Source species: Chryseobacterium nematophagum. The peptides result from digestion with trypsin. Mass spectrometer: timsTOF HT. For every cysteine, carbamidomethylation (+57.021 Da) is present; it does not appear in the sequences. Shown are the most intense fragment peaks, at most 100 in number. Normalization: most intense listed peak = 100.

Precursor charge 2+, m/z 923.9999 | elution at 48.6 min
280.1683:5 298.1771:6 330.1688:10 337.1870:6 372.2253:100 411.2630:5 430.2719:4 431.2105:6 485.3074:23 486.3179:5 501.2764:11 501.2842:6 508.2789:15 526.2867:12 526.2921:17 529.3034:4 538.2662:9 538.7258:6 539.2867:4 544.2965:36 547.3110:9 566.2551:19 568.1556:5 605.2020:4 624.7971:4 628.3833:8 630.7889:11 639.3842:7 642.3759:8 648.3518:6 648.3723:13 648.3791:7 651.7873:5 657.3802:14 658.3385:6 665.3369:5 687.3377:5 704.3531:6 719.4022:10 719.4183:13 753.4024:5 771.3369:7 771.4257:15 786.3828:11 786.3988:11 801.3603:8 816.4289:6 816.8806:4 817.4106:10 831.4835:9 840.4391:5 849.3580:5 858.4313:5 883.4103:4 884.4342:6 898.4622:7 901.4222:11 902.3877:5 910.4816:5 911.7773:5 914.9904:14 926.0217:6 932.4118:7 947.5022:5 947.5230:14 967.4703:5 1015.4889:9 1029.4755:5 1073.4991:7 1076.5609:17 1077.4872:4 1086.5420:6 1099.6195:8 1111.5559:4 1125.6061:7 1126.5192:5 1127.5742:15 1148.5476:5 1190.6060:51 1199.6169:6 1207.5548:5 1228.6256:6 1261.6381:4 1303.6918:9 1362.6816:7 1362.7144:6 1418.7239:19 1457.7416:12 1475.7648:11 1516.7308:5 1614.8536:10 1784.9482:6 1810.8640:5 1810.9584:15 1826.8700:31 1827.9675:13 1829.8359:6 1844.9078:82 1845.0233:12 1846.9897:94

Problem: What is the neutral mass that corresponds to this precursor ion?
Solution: Neutral mass = 2 × (m/z − 1.00728) = 1845.985 Da.

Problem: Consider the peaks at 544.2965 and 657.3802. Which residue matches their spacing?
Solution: With a residue mass of 113.0841, leucine or isoleucine (L/I) matches the gap of 113.0837.

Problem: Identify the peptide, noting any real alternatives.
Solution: ITTLDINEDLAYIPQK - 99%

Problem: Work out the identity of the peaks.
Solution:
| m/z | ion |
|---|---|
| 298.1771 | b3-H2O |
| 330.1688 | internal TLD |
| 372.2253 | y3 |
| 411.2630 | b4-H2O |
| 485.3074 | y4 |
| 526.2867 | b5-H2O |
| 544.2965 | b5 |
| 648.3723 | y5 |
| 657.3802 | b6 |
| 719.4022 | y6 |
| 771.4257 | b7 |
| 914.9904 | parent-H2O++ |
| 947.5230 | y8 |
| 1015.4889 | b9 |
| 1076.5609 | y9 |
| 1111.5559 | b10-NH3 |
| 1190.6060 | y10 |
| 1199.6169 | b11 |
| 1303.6918 | y11 |
| 1362.6816 | b12 |
| 1418.7239 | y12 |
| 1457.7416 | b13-H2O |
| 1475.7648 | b13 |
| 1614.8536 | y14-H2O |
| 1846.9897 | parent |

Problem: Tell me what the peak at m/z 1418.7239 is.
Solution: The signal at m/z 1418.7239 is annotated y12: the last 12 residues (DINEDLAYIPQK), charge 1+.

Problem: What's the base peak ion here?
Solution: What appears at m/z 372.2253 is y3, namely the last 3 residues (PQK), charge 1+.

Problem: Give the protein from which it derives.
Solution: O-methyltransferase (D1631_17660, A0A3M7TKU2), residues 88 to 103 (shared; other genes: 1).